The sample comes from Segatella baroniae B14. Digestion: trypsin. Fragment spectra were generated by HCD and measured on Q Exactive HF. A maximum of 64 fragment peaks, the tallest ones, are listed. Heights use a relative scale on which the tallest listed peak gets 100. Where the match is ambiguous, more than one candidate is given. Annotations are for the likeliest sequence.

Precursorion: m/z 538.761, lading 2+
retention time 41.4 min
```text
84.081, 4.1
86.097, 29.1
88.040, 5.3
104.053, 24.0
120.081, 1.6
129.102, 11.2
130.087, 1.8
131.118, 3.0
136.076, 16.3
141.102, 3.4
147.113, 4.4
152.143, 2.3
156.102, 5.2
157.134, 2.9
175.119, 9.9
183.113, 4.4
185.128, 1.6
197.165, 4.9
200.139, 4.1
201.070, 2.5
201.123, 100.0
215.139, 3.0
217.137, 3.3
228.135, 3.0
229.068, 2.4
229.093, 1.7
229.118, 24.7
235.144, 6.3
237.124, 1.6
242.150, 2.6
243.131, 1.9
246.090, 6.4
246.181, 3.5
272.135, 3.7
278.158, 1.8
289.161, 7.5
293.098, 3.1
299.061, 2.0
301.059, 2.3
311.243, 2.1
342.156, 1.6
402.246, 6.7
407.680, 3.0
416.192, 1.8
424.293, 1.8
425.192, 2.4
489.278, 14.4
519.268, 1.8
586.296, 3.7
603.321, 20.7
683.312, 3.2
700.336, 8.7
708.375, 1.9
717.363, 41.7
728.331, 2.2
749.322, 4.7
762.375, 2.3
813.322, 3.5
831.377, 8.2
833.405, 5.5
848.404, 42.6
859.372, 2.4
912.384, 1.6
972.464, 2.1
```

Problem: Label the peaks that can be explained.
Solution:
  175.119 y1 +R
  289.161 y2 +N
  402.246 y3 +I
  489.278 y4 +S
  603.321 y5 +N
  717.363 y6 +N
  848.404 y7 +M
  229.118 b2 +DI
  272.135 y2-17
  586.296 y5-17
  700.336 y6-17
  831.377 y7-17
  416.192 y7-17(2+)
  88.040 a1
  201.123 a2
  200.139 int IN-28
  228.135 int IN
  229.093 int NN
  246.090 int MN
  86.097 imm(L/I)
  104.053 imm(M)

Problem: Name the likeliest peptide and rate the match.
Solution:
  DIMNNSINR	confident, 99%

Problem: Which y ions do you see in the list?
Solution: y1, y2, y3, y4, y5, y6 and y7.

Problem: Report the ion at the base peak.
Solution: Assignment for m/z 201.123: a2, i.e. the first 2 residues (DI), charge 1+, minus CO.

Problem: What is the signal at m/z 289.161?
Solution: The peak at m/z 289.161 is assigned to y2, which represents the last 2 residues (NR), charge 1+.